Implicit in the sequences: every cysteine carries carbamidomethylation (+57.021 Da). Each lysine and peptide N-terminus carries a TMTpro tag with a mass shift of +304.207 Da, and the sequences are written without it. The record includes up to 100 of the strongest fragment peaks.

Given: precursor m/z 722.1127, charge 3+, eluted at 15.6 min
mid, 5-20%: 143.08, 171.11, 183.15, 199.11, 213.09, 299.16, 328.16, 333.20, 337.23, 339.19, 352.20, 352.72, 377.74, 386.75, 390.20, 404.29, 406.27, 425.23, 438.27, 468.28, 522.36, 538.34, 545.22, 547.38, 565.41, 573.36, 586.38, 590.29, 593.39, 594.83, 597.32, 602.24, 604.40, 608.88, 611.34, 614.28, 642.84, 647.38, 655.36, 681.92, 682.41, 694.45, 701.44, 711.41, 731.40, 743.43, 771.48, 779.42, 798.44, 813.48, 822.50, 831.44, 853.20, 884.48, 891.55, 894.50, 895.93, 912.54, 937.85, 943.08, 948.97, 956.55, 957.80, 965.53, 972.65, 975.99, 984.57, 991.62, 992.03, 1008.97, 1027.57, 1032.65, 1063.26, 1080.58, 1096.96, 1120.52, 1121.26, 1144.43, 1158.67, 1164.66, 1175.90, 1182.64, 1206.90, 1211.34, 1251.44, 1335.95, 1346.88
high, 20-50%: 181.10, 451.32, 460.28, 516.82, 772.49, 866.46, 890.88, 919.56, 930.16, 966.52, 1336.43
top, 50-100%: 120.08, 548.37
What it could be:
- VLSPAFILAAESLPK, probability 99%
Molecular formula: C90[13C]14H172N18[15N]4O26; Theoretical neutral mass: 2163.3164 Da; Precursor mass error: -0.1 ppm; Explained intensity: 25%; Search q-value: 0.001; Protein: Collagen alpha-3(VI) chain (COL6A3, P12111); Position in protein: 987-1001; Species: Homo sapiens; Measured neutral mass: 2163.316 Da
Peak labels: y1 at 451.32; y2 at 548.37; b1 at 404.29; b3 at 604.40; b4 at 701.44; b5 at 772.49; b6 at 919.56; b7 at 1032.65; b3-H2O at 586.38; imm(F) at 120.08

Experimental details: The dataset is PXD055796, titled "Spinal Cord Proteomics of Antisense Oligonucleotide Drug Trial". The biological source of the sample is Homo sapiens. Urea lysis, LysC/trypsin digestion, HLB desalting, TMT labelling with a pooled internal standard per batch, high-pH reversed-phase offline fractionation, nano C18 180-min gradient, data-dependent HCD MS/MS on Orbitrap Astral. Sample conditions: run type: fraction series; material: spinal cord tissue; extract: high-pH reversed-phase peptide fraction; fraction: 43. The digest was prepared with trypsin. Peptides were fragmented with HCD and the spectra were recorded on Orbitrap Astral.